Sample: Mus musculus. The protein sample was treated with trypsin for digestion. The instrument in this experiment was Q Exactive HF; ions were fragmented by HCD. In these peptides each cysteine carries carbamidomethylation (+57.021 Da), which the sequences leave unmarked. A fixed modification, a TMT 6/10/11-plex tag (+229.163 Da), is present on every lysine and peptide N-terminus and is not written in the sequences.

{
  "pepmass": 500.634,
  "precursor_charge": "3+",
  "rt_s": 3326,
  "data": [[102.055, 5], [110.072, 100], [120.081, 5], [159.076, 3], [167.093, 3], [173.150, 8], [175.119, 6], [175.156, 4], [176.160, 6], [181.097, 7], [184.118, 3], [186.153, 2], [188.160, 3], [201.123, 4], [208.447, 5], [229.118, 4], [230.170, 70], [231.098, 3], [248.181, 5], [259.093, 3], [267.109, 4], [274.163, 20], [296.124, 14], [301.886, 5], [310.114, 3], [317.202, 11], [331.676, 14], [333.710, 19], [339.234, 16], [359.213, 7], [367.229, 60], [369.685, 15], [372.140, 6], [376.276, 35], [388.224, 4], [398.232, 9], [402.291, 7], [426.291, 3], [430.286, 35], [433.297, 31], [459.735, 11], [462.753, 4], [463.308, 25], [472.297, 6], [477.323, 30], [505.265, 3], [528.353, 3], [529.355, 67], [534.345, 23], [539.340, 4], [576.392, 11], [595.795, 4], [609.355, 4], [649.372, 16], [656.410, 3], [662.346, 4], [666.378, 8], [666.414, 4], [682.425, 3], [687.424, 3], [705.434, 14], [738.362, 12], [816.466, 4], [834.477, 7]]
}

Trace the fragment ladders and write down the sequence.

With m/z 500.634 and charge 3+, the precursor has a neutral mass of 1498.880 Da.

Reading the y ions from the C-terminus, with water plus a proton (19.018) as the start:
y1 376.276: +357.258 = K(+229.16)
y2 477.323: +101.047 = T
y3 576.392: +99.069 = V
y4 705.434: +129.042 = E
y5 834.477: +129.043 = E
How far from the last y ion to MH+? 665.41 = a gap, not read here

The b-ion series, read from the N-terminus, with a start of 1.007 (one proton):
b1 317.202: +316.195 = S with the terminal +229.16
b2 430.286: +113.084 = L/I
b3 529.355: +99.069 = V
b4 666.414: +137.059 = H

Assigned peptide SIVHEEVTK, theoretical mass 1498.876 Da. The mass differences alone cannot distinguish L from I.

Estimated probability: 0.99
Fragment matches: [(110.072, "imm H"), (230.170, "tag ion"), (529.355, "b3"), (430.286, "b2"), (376.276, "y1"), (477.323, "y2"), (333.710, "b4++"), (705.434, "y4"), (317.202, "b1"), (576.392, "y3"), (398.232, "b5++"), (402.291, "a2"), (834.477, "y5"), (102.055, "imm E"), (229.118, "int(EV)"), (666.414, "b4"), (201.123, "int(VT)"), (462.753, "b6++"), (267.109, "int(HE)"), (816.466, "y5-H2O"), (687.424, "y4-H2O"), (259.093, "int(EE)"), (231.098, "int(EE-CO)")]